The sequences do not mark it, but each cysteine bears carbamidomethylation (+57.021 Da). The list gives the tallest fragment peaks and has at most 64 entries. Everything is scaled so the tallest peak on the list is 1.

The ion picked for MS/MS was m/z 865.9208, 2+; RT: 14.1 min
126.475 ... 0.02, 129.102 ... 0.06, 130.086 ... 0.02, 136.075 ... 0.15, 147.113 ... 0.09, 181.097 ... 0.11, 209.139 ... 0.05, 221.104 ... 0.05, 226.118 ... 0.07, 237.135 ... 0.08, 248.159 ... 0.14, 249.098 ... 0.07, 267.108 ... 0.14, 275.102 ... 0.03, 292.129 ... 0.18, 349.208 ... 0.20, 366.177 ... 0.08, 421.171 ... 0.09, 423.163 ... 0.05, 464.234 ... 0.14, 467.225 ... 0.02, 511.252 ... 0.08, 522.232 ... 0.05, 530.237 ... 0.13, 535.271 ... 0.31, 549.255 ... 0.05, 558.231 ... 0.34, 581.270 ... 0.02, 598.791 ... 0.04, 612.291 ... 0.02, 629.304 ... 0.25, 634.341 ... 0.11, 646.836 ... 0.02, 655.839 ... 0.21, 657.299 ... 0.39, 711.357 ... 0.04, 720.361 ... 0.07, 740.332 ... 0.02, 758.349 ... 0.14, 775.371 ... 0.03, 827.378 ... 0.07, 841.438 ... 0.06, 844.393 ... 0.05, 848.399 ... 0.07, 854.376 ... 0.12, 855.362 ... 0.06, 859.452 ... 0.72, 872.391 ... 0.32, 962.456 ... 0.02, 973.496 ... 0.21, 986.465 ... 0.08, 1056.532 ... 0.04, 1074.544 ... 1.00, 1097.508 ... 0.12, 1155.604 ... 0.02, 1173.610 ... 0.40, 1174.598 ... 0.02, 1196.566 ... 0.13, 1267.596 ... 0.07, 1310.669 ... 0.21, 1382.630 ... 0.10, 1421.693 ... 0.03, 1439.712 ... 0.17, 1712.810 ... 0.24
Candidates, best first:
1. YQEHVTNPQVADTTK | 0.99
Molecular formula: C74H115N21O27
Error: -0.0 ppm
Matched intensity: 90%
Backbone bonds with an ion: 12 of 14
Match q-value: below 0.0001
Source protein: Serine hydrolase domain-containing protein (SMACR_03778, A0A8S8ZE55)
Residues: 123-137
Taxon: Sordaria macrospora
Observed mass: 1729.827 Da
Order not shown by the fragments: Y1-Q2, P8-Q9
Peak identities: y10 1074.54 | y8 859.45 | y11 1173.61 | b5 657.30 | b4 558.23 | b7 872.39 | y5 535.27 | a5 629.30 | y12 1310.67 | y9 973.50 | y12 2+ 655.84 | y3 349.21 | b2 292.13 | y13 1439.71 | immonium Y 136.08 | b6 758.35 | y2 248.16 | y4 464.23 | internal-EH 267.11 | b10 1196.57 | a4 530.24 | b7-H2O 854.38 | b9 1097.51 | y6 634.34 | b12 1382.63 | y1 147.11 | b3 421.17 | internal-HV 237.14 | internal-PQVAD 511.25 | internal-EHV 366.18 | internal-PQ 226.12 | b11 1267.60 | internal-EH-H2O 249.10 | y13 2+ 720.36 | b7-NH3 855.36 | y8-H2O 841.44 | y1-H2O 129.10 | internal-HV-CO 209.14 | b9 2+ 549.26 | a7 844.39 | b10 2+ 598.79 | y10-H2O 1056.53 | y13-H2O 2+ 711.36 | b2-NH3 275.10 | y13-H2O 1421.69 | y11-H2O 1155.60 | y1-NH3 130.09 | y12-H2O 2+ 646.84 | b6-H2O 740.33 | internal-EHVT 467.23

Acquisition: Material from Sordaria macrospora was analysed. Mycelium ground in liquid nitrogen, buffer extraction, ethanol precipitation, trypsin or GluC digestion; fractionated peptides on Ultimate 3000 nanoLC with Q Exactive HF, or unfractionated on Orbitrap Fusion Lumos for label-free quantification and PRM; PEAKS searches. Sample details: strain: R19027 (wild type); genotype: wild type; genome: PRJNA391581; material: mycelium; time: 7 days; medium: BMM liquid medium; method: trypsin digestion, pH 8. Proteolysis was carried out with trypsin.